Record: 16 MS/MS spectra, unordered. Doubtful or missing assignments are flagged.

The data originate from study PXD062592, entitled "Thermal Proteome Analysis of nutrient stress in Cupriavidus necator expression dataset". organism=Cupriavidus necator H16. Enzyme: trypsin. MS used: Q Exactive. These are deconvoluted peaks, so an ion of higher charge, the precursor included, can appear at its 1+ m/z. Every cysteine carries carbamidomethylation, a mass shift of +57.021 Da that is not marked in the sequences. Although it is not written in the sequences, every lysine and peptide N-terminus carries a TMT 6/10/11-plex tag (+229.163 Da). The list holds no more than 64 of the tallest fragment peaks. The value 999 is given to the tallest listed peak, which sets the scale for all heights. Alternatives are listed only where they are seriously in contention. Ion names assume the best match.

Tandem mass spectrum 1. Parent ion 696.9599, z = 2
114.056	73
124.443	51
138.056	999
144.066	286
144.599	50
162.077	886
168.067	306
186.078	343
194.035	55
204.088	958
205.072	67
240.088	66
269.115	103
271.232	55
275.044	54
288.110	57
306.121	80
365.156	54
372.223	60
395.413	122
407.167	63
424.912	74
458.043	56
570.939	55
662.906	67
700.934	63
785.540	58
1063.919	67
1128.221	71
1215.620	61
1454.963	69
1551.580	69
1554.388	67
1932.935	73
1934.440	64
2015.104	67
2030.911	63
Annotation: -
First choice: none found

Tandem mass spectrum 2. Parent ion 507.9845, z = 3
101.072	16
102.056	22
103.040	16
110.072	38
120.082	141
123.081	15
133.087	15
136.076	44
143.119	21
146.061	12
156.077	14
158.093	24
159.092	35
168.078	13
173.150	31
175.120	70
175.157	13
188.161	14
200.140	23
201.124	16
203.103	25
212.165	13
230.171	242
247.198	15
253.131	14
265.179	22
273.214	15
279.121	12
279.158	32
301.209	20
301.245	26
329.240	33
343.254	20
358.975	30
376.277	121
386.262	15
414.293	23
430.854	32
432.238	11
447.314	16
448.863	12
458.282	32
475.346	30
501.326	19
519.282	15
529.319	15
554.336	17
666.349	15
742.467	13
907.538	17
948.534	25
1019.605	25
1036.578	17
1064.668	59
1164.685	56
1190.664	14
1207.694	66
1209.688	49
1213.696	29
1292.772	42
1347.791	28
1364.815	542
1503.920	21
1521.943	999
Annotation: -
First choice: unknown

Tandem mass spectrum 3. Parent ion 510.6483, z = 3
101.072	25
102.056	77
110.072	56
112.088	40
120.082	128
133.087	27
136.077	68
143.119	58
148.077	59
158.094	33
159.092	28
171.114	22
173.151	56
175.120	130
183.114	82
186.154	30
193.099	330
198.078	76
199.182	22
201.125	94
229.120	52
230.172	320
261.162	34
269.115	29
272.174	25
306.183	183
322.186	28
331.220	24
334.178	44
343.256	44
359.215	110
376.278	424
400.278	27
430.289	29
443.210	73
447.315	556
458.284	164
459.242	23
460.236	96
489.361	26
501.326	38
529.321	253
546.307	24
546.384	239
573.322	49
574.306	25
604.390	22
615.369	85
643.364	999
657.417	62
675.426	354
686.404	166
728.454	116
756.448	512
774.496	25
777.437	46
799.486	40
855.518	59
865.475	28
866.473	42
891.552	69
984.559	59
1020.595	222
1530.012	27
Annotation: y1 376.278, y4 675.426, y5 774.496, b1 359.215, b4 643.364, b5 756.448, b6 855.518, y4-18 657.417, a1 331.220, a4 615.369, a5 728.454, imm E 102.056, whole tag 230.172
First choice: EGNIIVIGEK (25%); alternatively EGNIVIIGEK (15%)
These differ by one swap of neighbours.

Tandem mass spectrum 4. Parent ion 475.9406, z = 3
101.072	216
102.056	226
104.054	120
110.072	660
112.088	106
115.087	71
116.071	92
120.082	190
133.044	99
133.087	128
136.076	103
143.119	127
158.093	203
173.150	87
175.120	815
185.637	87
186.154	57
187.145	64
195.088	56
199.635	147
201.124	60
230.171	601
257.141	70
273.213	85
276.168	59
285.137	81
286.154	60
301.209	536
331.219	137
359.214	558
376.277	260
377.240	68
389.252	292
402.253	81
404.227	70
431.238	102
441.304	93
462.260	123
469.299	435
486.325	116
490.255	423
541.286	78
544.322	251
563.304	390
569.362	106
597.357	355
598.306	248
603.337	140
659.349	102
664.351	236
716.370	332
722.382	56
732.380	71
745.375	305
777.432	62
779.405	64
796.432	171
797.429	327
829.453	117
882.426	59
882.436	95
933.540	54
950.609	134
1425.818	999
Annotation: y1 175.120, y12^2 563.304, b1 301.209, b3 469.299, b5 597.357, y1-17 158.093, a1 273.213, a3 441.304, a5 569.362, parent 1425.818, imm R-17 112.088, whole tag 230.171
First choice: APAAGARTAAPSR (35%)

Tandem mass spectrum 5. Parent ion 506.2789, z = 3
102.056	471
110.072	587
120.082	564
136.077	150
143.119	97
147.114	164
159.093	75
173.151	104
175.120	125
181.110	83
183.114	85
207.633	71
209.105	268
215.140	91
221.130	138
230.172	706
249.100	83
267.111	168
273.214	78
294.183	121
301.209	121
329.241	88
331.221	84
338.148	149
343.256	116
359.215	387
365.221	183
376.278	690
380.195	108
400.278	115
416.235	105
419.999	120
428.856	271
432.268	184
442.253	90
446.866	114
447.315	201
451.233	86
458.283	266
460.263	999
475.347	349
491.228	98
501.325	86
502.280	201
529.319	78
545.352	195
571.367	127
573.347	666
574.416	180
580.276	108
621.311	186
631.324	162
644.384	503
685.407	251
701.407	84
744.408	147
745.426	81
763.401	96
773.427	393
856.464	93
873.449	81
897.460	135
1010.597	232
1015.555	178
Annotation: y1 175.120, y3 460.263, y4 573.347, y5 644.384, y6 701.407, b1 359.215, b2 458.283, b3 529.319, b7 873.449, y3-18 442.253, a1 331.221, a3 501.325, imm E 102.056, whole tag 230.172
First choice: EVASAEGALRER (65%)

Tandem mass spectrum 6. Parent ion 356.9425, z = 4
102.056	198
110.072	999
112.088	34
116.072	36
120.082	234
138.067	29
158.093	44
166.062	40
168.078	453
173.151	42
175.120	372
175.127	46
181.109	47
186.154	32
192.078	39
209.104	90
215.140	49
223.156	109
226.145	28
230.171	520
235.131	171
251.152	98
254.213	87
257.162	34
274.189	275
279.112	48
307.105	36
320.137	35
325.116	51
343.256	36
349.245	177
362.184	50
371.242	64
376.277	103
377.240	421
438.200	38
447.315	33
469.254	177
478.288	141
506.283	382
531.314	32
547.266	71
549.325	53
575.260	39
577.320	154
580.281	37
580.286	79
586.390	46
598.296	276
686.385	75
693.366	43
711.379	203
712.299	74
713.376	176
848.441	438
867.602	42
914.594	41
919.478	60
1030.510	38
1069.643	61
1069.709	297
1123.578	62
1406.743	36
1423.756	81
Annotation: -
First choice: unknown

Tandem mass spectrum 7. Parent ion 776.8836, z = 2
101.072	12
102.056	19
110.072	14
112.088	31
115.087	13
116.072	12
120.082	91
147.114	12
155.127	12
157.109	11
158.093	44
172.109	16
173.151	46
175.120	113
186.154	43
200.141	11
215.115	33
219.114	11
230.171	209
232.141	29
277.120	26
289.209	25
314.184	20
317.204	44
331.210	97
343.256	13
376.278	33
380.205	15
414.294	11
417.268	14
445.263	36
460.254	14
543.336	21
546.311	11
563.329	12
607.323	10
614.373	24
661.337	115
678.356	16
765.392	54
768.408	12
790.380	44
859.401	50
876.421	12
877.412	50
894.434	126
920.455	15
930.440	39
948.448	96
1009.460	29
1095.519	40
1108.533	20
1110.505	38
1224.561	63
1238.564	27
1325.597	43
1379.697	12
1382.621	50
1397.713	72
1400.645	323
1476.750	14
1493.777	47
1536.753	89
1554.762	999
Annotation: y1 175.120, y7 765.392, y8 894.434, y9 1009.460, b6 859.401, b7 930.440, y1-18 157.109, y1-17 158.093, y8-18 876.421, y8-17 877.412, imm E 102.056, imm R-17 112.088, whole tag 230.171
First choice: AGWDEAALDGYR (90%)
Chemical formula: C66[13C]4H102N17[15N]O22; Explained intensity: 21%; Bond coverage: 6 of 11; Taxon: Cupriavidus necator

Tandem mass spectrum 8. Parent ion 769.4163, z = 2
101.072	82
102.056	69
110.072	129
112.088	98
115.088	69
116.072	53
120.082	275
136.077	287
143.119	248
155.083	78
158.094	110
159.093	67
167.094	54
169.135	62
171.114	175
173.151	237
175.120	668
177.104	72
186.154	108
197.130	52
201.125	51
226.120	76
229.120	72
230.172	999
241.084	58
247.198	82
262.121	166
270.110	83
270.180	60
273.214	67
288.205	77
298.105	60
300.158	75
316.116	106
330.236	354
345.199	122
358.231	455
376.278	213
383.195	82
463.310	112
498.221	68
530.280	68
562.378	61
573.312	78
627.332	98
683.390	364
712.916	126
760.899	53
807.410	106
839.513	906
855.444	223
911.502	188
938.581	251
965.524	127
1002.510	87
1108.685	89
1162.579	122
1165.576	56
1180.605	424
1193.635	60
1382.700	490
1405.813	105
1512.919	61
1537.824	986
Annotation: y1 175.120, y9 965.524, y11 1193.635, b1 345.199, b3 573.312, b5 807.410, y1-17 158.094, parent-17^2 760.899, parent 1537.824, imm R-17 112.088, imm F 120.082, imm Y 136.077, whole tag 230.172
First choice: DLDYAFAAPVAR (35%); alternatively QPGDIDFYVVR (30%)
The evidence is split between these peptides.

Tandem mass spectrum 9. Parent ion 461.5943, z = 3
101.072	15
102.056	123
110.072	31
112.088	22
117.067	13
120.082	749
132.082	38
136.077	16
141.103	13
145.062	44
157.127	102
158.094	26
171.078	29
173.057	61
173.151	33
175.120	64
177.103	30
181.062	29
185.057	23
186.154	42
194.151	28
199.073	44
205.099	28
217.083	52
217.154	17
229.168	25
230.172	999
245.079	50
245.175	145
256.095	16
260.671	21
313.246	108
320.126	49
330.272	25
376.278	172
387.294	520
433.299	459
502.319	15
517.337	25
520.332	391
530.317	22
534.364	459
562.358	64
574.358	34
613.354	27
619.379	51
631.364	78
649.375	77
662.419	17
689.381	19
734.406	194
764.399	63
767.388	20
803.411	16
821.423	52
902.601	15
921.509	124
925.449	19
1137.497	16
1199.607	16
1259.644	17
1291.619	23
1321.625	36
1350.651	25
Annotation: -
First choice: not identified

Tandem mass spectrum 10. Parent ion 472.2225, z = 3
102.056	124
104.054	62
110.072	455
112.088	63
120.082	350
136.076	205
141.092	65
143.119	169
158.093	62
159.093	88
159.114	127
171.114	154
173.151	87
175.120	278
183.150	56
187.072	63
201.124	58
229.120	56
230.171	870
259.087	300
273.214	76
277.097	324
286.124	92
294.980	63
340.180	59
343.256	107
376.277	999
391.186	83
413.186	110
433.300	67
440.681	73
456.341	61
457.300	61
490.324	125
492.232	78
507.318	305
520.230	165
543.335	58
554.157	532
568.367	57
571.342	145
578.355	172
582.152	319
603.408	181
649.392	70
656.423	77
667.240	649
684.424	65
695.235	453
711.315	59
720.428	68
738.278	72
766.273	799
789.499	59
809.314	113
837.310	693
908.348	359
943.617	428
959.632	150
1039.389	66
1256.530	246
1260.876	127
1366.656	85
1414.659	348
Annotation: -
First choice: unknown

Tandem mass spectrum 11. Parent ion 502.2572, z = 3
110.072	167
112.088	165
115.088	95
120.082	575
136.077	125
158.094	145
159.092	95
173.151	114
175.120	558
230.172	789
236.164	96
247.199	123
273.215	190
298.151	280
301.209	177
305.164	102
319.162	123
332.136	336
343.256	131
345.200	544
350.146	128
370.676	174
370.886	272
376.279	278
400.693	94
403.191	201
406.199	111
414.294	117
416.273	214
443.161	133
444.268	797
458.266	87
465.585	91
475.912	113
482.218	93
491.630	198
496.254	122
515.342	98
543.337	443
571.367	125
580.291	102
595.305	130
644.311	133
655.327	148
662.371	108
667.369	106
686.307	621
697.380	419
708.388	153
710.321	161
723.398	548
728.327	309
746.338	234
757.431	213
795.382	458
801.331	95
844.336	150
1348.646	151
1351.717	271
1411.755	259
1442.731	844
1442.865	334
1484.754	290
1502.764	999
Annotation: -
First choice: not identified

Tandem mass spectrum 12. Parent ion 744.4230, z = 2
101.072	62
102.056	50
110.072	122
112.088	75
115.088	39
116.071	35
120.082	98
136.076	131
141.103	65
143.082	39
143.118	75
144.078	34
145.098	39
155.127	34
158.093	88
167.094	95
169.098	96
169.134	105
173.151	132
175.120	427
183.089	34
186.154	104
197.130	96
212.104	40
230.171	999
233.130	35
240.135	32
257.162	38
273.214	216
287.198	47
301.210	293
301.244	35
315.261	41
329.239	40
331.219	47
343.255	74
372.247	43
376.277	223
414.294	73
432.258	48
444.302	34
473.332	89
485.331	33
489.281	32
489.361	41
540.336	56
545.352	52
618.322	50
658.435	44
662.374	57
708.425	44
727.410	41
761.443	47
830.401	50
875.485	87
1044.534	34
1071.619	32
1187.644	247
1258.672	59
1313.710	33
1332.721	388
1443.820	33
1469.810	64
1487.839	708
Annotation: y1 175.120, y5 489.281, y6 618.322, y8 830.401, y10 1044.534, b1 331.219, b2 444.302, b3 545.352, b4 658.435, b11 1313.710, y1-17 158.093, parent 1487.839, imm E 102.056, imm R-17 112.088, whole tag 230.171
First choice: TLTLPDEAATAR (70%)

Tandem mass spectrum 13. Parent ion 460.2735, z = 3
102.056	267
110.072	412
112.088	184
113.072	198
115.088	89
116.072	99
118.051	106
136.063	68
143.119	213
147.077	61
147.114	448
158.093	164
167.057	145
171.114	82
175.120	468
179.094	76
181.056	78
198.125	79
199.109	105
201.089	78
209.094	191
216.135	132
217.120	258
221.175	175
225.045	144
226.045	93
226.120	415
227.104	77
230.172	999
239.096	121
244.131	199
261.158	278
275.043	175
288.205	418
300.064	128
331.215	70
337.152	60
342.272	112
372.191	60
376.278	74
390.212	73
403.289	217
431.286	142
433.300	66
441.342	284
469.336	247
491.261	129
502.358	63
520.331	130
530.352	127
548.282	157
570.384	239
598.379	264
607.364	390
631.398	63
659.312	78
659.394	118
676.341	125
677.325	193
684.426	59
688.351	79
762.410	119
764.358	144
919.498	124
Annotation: -
First choice: unknown

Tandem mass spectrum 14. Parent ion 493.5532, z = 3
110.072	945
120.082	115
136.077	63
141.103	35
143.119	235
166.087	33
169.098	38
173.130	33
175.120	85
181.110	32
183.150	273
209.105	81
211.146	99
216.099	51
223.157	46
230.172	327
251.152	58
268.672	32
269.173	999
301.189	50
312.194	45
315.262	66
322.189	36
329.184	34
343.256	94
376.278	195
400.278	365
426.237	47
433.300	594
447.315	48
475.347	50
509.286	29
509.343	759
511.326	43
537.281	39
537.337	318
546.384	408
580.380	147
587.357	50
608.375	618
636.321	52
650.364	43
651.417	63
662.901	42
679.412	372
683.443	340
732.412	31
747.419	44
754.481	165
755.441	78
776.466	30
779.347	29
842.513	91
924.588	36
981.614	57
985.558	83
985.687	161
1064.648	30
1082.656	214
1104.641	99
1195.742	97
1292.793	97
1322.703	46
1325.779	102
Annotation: -
First choice: no reliable match

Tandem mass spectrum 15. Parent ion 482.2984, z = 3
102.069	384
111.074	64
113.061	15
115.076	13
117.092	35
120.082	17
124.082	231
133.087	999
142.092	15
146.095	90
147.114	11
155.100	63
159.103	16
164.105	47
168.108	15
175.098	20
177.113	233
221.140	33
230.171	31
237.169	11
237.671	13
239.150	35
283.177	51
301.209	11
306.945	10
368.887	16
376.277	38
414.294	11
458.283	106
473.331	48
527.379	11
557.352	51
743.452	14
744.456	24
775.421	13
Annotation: -
First choice: no peptide assigned

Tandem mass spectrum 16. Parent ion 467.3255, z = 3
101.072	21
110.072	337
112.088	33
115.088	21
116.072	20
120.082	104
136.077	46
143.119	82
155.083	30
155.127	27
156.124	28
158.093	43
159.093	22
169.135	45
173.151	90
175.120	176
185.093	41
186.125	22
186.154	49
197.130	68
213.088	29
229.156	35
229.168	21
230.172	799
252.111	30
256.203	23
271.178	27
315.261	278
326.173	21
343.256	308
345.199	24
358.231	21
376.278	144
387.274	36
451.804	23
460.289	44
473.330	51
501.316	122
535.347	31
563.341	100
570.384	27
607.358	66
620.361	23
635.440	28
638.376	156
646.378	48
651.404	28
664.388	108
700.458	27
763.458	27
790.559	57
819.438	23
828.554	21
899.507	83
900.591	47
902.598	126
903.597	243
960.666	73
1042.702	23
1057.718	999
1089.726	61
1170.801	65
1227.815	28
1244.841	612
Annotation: y1 376.278, y3 790.559, y5 960.666, y6 1057.718, b1 343.256, y3-17^2 387.274, a1 315.261, whole tag 230.172
First choice: IPGIGKK (45%)